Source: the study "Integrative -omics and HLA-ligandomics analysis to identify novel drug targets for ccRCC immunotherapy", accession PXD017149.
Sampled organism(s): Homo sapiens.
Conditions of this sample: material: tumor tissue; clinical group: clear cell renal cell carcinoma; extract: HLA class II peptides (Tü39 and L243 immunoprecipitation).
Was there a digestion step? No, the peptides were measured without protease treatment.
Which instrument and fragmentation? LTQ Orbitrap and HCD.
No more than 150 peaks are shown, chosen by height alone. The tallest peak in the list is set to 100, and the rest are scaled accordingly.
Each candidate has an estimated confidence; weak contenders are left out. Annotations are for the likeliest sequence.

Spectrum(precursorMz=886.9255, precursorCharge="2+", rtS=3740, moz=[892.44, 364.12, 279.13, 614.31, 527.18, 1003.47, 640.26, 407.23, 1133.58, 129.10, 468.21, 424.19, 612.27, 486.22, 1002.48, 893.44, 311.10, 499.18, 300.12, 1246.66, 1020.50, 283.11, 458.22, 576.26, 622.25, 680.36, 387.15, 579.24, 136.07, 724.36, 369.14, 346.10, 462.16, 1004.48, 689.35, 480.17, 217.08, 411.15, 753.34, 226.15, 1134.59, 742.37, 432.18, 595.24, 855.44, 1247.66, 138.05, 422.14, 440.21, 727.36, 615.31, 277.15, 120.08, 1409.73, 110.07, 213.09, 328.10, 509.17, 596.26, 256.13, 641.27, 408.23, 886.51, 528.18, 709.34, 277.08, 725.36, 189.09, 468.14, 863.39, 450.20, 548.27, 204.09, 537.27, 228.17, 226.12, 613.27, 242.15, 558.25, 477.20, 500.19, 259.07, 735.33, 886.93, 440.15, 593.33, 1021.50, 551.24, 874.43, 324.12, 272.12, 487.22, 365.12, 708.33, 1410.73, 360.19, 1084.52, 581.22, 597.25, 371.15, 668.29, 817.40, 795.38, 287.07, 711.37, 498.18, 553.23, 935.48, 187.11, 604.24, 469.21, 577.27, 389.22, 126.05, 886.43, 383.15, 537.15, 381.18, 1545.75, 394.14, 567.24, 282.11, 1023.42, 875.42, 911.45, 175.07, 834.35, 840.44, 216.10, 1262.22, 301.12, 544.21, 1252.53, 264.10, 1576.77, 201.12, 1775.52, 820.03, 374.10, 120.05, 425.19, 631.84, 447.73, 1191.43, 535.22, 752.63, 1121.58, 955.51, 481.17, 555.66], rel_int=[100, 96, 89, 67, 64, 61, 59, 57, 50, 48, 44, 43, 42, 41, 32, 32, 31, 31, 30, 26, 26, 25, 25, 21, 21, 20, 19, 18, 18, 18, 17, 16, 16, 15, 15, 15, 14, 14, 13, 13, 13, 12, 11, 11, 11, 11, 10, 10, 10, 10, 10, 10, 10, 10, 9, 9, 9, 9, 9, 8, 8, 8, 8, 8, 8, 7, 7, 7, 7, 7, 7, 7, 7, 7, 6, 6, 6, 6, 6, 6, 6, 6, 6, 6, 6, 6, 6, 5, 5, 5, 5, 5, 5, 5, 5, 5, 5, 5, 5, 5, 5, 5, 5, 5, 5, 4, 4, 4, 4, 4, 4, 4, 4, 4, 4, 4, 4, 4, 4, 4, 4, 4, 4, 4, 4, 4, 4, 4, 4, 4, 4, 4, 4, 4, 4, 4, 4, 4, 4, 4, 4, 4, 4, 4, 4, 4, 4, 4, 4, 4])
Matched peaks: y2 = 279.13, y3 = 407.23, y5 = 593.33, y6 = 680.36, y7 = 795.38, y8 = 892.44, y9 = 1020.50, y10 = 1133.58, y11 = 1246.66, y12 = 1409.73, b2 = 217.08, b3 = 364.12, b4 = 527.18, b5 = 640.26, b6 = 753.34, y3-H2O = 389.22, y8-H2O = 874.43, y9-H2O = 1002.48, y9-NH3 = 1003.47, b3-CH4SO = 300.12, b3-H2O = 346.10, b4-H2O = 509.17, b5-CH4SO = 576.26, b5-H2O = 622.25, b6-CH4SO = 689.35, b6-H2O = 735.33, b7-CH4SO = 817.40, b7-H2O = 863.39, a2 = 189.09, a4 = 499.18, a5 = 612.27, a6 = 725.36, int(SS) = 175.07, int(SV) = 187.11, int(PD) = 213.09, int(QP) = 226.12, int(KP) = 226.15, int(VK) = 228.17, int(IQ) = 242.15, int(EM(+15.99)-H2O) = 259.07, int(EM(+15.99)) = 277.08, int(YL) = 277.15, int(M(+15.99)Y-CO) = 283.11, int(M(+15.99)Y) = 311.10, int(PDSS) = 387.15, int(EM(+15.99)Y-H2O) = 422.14, int(M(+15.99)YL) = 424.19, int(EM(+15.99)Y) = 440.15, int(PDSSV) = 486.22, int(M(+15.99)YLI) = 537.27, int(EM(+15.99)YL) = 553.23, int(PDSSVK) = 614.31, immonium Y = 136.07, b3-CH4SO isotope = 301.12, b3 isotope = 365.12, y3 isotope = 408.23, int(M(+15.99)YL) isotope = 425.19, int(PDSSV) isotope = 487.22, a4 isotope = 500.19, b4 isotope = 528.18, b5-CH4SO isotope = 577.27, a5 isotope = 613.27, int(PDSSVK) isotope = 615.31, b5 isotope = 641.27, y8 isotope = 893.44, y9-NH3 isotope = 1004.48, y9 isotope = 1021.50, y10 isotope = 1134.59, y11 isotope = 1247.66, y12 isotope = 1410.73
Assignment: SEM(+15.99)YLIQPDSSVKPY
Probability: 99%
Other candidates: -
PTMs: oxidation on M3 | Calculated monoisotopic mass: 1771.8339 Da | Precursor error: +1.5 ppm | Backbone bonds with an ion: 11 of 14 | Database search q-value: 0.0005 | Protein match: Fibrinogen beta chain (FGB, P02675) | Taxon: Homo sapiens | Neutral mass: 1771.836 Da